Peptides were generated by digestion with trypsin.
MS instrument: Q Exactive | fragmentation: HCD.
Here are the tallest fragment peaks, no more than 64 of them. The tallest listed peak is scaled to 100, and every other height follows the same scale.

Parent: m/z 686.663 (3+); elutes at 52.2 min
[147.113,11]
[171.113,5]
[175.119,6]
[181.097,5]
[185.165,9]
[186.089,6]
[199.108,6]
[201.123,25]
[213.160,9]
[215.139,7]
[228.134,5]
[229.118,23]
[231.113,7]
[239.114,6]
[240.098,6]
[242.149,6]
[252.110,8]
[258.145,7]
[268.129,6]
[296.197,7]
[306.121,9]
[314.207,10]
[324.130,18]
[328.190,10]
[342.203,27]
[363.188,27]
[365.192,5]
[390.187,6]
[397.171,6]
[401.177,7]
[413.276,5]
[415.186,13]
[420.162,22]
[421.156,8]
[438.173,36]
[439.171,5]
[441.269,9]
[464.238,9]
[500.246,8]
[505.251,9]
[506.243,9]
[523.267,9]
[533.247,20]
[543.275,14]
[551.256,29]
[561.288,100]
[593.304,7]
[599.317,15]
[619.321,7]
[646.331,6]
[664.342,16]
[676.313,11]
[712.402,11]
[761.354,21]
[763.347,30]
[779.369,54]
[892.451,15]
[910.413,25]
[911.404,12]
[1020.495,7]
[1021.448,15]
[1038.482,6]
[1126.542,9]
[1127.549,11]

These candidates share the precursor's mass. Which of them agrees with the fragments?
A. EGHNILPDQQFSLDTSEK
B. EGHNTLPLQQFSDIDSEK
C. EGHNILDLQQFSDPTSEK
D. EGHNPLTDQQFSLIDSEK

C; EGHNILDLQQFSDPTSEK. The matched b and y ions number 9 for A, 4 for B, 15 for C and 4 for D.

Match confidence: secure, 99%
Peaks accounted for: 147.113 = y1; 363.188 = y3; 464.238 = y4; 561.288 = y5; 676.313 = y6; 763.347 = y7; 910.413 = y8; 1038.482 = y9; 324.130 = b3; 438.173 = b4; 551.256 = b5; 664.342 = b6; 779.369 = b7; 390.187 = b7++; 892.451 = b8; 258.145 = y2-H2O; 543.275 = y5-H2O; 1021.448 = y9-NH3; 306.121 = b3-H2O; 420.162 = b4-H2O; 533.247 = b5-H2O; 646.331 = b6-H2O; 761.354 = b7-H2O; 171.113 = internal PT-CO; 181.097 = internal PT-H2O; 199.108 = internal PT; 201.123 = internal LD-CO; 228.134 = internal NI; 229.118 = internal LD; 242.149 = internal LQ; 252.110 = internal HN; 342.203 = internal ILD; 365.192 = internal HNI; 415.186 = internal PTSE